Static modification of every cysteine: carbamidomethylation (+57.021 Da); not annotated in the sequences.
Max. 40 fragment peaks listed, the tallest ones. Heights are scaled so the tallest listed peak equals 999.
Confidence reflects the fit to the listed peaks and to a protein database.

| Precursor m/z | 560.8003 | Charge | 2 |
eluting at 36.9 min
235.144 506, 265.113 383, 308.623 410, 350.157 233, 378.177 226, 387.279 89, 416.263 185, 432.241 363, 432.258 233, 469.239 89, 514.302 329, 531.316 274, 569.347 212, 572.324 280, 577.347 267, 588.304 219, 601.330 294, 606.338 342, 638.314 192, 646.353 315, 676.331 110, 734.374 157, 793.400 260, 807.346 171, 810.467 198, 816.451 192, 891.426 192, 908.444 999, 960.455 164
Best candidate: VIDFDVDGIK, probability 99%
Modified residues: none
Molecular formula: C51H81N11O17
Calculated mass: 1119.5812 Da
Precursor error: +4.3 ppm
Explained intensity: 30%
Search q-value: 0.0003
From protein: Glycine--tRNA ligase beta subunit (glyS, Q57EW1)
Protein positions: 175-184
Organism: Brucella abortus
Neutral mass: 1119.586 Da
Order not fixed by the main ion series: V1-I2, D7-K10
Fragment annotation: 432.241 (y4), 531.316 (y5), 646.353 (y6), 793.400 (y7), 891.426 (y8-NH3), 908.444 (y8)

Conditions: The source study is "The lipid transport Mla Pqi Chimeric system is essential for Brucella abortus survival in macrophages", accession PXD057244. Sampled organism(s): Brucella abortus. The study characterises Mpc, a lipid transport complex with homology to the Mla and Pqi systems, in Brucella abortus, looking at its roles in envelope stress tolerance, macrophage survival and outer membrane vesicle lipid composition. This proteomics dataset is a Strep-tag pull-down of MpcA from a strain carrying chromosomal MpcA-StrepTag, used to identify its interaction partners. Recorded for this sample: material: cell lysate; extract: Strep-tag affinity pull-down of MpcA (MagStrep XT beads). Peptides were produced with trypsin as the protease. Acquisition was done on timsTOF Pro.